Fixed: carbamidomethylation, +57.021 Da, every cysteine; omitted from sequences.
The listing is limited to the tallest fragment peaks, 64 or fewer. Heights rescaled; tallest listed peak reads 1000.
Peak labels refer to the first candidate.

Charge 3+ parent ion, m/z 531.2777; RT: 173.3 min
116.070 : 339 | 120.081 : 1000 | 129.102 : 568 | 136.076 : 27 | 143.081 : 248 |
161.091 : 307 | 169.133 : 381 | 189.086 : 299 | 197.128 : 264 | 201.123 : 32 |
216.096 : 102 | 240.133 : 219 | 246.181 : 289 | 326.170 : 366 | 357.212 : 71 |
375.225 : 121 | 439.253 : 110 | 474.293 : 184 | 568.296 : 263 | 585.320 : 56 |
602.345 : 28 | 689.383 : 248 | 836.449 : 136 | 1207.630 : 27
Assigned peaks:
m/z 246.181: y2
m/z 375.225: y3
m/z 474.293: y4
m/z 602.345: y5
m/z 689.383: y6
m/z 836.449: y7
m/z 1207.630: y10
m/z 189.086: b2
m/z 357.212: y3-H2O
m/z 585.320: y5-NH3
m/z 161.091: a2
m/z 169.133: int(PV-CO)
m/z 197.128: int(PV)
m/z 216.096: int(SQ)
m/z 326.170: int(PVE)
m/z 439.253: int(PVEL)
m/z 568.296: int(PVELE)
m/z 120.081: imm. F
Proposed peptide: STPVELEFSQVEKV
How sure: 0.99
Modifications: none
Protein match: Transcription termination/antitermination protein NusG (nusG, Q88QP6)
Taxon: Pseudomonas putida
Precursor neutral mass: 1590.811 Da

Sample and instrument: Organism of origin: Pseudomonas putida KT2440. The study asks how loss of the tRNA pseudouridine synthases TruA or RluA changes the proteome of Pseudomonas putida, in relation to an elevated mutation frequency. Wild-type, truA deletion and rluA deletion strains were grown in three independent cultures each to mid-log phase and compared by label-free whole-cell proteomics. Conditions of this sample: strain: PaW85 (KT2440 isogenic); material: whole cells; genotype: truA deletion; medium: M9 glucose + casamino acids; time: mid-log phase. For digestion, trypsin was used. Note that the instrument was LTQ Orbitrap XL.